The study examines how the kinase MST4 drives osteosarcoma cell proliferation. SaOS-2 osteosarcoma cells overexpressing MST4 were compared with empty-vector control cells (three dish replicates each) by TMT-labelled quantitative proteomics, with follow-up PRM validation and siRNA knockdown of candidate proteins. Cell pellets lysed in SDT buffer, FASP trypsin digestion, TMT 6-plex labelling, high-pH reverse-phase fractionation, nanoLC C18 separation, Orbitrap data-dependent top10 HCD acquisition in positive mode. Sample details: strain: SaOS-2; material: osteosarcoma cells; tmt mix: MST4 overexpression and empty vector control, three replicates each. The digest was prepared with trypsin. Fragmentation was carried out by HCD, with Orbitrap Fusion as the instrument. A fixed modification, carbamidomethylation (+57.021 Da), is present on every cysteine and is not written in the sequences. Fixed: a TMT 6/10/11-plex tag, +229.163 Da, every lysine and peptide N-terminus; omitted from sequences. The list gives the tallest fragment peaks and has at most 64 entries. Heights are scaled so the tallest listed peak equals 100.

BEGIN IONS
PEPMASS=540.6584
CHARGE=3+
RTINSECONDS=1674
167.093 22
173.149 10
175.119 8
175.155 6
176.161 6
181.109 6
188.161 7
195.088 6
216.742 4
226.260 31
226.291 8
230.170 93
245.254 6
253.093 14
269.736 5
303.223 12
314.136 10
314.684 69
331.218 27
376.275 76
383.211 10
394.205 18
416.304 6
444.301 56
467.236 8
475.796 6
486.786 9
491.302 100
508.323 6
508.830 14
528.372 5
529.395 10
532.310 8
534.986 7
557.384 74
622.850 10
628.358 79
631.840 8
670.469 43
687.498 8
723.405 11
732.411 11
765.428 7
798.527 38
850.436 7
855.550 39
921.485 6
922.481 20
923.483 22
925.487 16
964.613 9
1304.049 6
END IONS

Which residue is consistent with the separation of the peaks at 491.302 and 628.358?
The difference is 137.056, which corresponds to histidine (H), residue mass 137.059.

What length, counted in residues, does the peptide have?
Number of residues: 10.

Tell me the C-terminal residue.
Lysine (K)

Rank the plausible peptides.
TLLLQGHHDK (99%)

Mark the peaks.
376.275 -> y1; 491.302 -> y2; 628.358 -> y3; 314.684 -> y3++; 383.211 -> y4++; 331.218 -> b1; 444.301 -> b2; 557.384 -> b3; 670.469 -> b4; 798.527 -> b5; 855.550 -> b6; 622.850 -> b9++; 467.236 -> y6-NH3++; 303.223 -> a1; 416.304 -> a2; 529.395 -> a3; 534.986 -> prec-NH3+++; 167.093 -> internal GH-CO; 195.088 -> internal GH; 253.093 -> internal HD; 230.170 -> tag ion

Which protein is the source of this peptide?
WD repeat and FYVE domain-containing protein 1 (WDFY1, Q8IWB7), residues 235 to 244.